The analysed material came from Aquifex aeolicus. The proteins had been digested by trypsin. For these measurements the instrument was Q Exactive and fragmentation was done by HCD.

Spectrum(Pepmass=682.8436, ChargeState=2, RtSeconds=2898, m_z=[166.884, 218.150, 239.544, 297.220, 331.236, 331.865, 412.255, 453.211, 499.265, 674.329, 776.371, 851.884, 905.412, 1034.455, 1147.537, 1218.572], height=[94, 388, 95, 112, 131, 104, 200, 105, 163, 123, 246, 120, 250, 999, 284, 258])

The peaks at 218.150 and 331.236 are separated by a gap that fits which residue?
The residue matching the gap of 113.086 is leucine or isoleucine (L/I), residue mass 113.084.

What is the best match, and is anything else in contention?
RLNDNYEEIAK [firm, 99%]

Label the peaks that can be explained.
y2 (218.150), y3 (331.236), b7^2+ (453.211), b4 (499.265), precursor-NH3^2+ (674.329), b6 (776.371), b7 (905.412), b8 (1034.455), b9 (1147.537), b10 (1218.572)

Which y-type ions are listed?
y2 and y3.

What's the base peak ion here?
What appears at m/z 1034.455 is b8, namely the first 8 residues (RLNDNYEE), charge 1+.

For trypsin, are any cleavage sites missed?
The enzyme failed to cut after R1, giving a count of 1.

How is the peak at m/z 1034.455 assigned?
Identity of m/z 1034.455: b8 - the first 8 residues (RLNDNYEE), charge 1+.